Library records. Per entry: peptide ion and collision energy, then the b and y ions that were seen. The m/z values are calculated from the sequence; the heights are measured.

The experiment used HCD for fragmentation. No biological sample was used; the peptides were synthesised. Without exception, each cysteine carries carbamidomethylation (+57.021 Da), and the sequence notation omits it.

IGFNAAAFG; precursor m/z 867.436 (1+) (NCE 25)
432.2242	17	b4
503.2613	23	b5
574.2984	55	b6
645.3355	100	b7
792.4039	65	b8

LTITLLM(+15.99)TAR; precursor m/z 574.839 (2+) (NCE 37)
175.1190	23	y1
215.1390	100	b2
246.1561	11	y2
304.1653	4	y5++
328.2231	11	b3
347.2037	18	y3
360.7073	4	y6++
429.2708	9	b4
494.2391	35	y4
542.3548	2	b5
607.3232	74	y5
720.4073	53	y6
821.4550	96	y7
934.5390	30	y8
1035.5867	11	y9

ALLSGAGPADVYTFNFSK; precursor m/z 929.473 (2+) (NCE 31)
147.1128	10	y1
185.1284	100	b2
234.1448	27	y2
298.2125	27	b3
381.2133	20	y3
385.2445	12	b4
442.2660	10	b5
495.2562	30	y4
513.3031	12	b6
570.3246	6	b7
642.3246	41	y5
644.8140	19	y11++
673.3248	11	y12++
743.3723	58	y6
780.8701	3	y15++
906.4356	76	y7
1005.5040	35	y8
1120.5310	35	y9
1191.5681	12	y10
1288.6208	66	y11
1345.6423	78	y12
1416.6794	18	y13
1473.7009	26	y14
1560.7329	26	y15
1673.8170	3	y16

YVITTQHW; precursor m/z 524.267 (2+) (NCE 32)
205.0972	25	y1
263.1390	66	b2
342.1561	79	y2
470.2146	6	y3
571.2623	24	y4
672.3100	62	y5
785.3940	100	y6
884.4625	14	y7

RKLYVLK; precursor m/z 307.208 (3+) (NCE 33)
147.1128	100	y1
199.6473	10	b3++
260.1969	65	y2
281.1790	7	b4++
285.2033	60	b2
359.2653	25	y3
398.2874	24	b3
522.3286	7	y4
561.3508	31	b4
660.4191	11	b5

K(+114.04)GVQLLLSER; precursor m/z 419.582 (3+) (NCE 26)
175.1190	5	y1
252.6425	6	y4++
264.1505	5	b4++
300.1666	3	b2
304.1616	4	y2
309.1845	2	y5++
320.6925	3	b5++
377.2345	2	b6++
391.1936	43	y3
399.2350	7	b3
504.2776	100	y4
527.2936	29	b4
617.3617	26	y5
640.3777	61	b5
730.4457	9	y6
753.4617	17	b6

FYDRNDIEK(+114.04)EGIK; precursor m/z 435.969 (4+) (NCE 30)
147.1128	100	y1
260.1969	15	y2
311.1390	14	b2
317.2183	85	y3
344.7030	3	y5++
349.1890	6	y8+++
406.1721	36	b6++
409.2243	5	y6++
446.2609	78	y4
465.7664	19	y7++
527.2354	5	b8++
531.9338	8	y12+++
582.2671	8	b4
658.3519	6	y10++
688.3988	43	y5
696.3100	4	b5
715.8654	19	y11++
811.3369	67	b6
817.4414	43	y6
924.4210	23	b7
1053.4636	9	b8

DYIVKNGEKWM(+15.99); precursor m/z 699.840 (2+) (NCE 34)
166.0532	43	y1
279.0975	100	b2
352.1326	24	y2
392.1816	54	b3
454.7184	13	y7++
480.2275	16	y3
491.2500	10	b4
504.2526	14	y8++
560.7946	13	y9++
617.3168	5	b10++
642.3263	9	y10++
666.2916	15	y5
780.3345	31	y6
908.4294	35	y7
919.4520	5	b8
1007.4979	22	y8
1047.5470	6	b9

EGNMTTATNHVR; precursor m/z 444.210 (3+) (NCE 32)
175.1190	34	y1
187.0713	6	b2
206.1268	9	y3++
263.1483	12	y4++
274.1874	26	y2
301.1143	11	b3
313.6721	35	y5++
349.1906	54	y6++
399.7145	68	y7++
411.2463	32	y3
450.2383	34	y8++
515.7585	3	y9++
525.2892	51	y4
626.3369	100	y5
697.3740	88	y6
798.4217	45	y7
899.4694	20	y8